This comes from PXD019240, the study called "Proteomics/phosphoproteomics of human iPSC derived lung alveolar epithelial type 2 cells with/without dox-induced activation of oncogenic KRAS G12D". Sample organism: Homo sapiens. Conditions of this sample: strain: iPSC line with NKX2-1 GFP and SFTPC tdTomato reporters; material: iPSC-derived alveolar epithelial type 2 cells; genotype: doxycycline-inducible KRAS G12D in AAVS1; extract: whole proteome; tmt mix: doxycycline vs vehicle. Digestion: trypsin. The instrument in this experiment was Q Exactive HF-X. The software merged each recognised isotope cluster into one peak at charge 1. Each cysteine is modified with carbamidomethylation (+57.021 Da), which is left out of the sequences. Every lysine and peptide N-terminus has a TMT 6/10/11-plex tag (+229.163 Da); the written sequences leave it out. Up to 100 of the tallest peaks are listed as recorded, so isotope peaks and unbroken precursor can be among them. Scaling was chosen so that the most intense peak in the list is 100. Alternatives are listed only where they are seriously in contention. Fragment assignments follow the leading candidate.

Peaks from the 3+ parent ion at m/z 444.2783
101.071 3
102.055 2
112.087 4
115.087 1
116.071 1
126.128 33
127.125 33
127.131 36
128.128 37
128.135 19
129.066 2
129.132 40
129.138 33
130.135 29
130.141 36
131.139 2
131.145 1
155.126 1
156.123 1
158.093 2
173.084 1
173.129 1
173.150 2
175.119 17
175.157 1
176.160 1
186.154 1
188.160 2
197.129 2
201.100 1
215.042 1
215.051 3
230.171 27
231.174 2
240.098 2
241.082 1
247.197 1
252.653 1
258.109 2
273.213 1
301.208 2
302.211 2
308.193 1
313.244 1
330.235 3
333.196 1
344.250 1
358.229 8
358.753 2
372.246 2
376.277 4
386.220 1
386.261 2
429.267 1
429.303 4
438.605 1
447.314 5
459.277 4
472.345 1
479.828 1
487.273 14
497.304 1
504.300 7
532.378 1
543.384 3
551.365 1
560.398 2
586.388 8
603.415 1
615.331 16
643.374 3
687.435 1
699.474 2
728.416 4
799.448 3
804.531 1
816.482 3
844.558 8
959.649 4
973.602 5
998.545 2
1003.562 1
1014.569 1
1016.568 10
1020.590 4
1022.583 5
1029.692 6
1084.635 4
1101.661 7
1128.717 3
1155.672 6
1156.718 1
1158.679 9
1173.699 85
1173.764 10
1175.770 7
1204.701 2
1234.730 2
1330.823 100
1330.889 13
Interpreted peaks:
- imm(Q), 101.071
- imm(E), 102.055
- imm(R-NH3), 112.087
- reporter, 126.128
- reporter, 127.125
- reporter, 127.131
- reporter, 128.128
- reporter, 128.135
- reporter, 129.132
- reporter, 129.138
- reporter, 130.135
- reporter, 130.141
- reporter, 131.139
- reporter, 131.145
- y1-NH3, 158.093
- y1, 175.119
- intact tag, 230.171
- intact tag M+1, 231.174
- y3++, 302.211
- a1, 330.235
- b1, 358.229
- y4++, 358.753
- precursor-NH3+++, 438.605
- a2, 459.277
- b2, 487.273
- y2, 532.378
- y3-NH3, 586.388
- y3, 603.415
- b3, 615.331
- y4-NH3, 699.474
- b4, 728.416
- b5, 799.448
- y5, 844.558
- y6, 973.602
- a6, 1128.717
- b6, 1156.718
- precursor, 1330.823
Sequence: QEQIAKR (99%)
Modifications: only the fixed ones | Calculated monoisotopic mass: 1329.8134 Da | Precursor error: -0.3 ppm | Protein: Small ribosomal subunit protein eS6 (RPS6, P62753) | Protein's organism: Homo sapiens | Observed mass: 1329.813 Da | Residues whose order the peaks leave open: none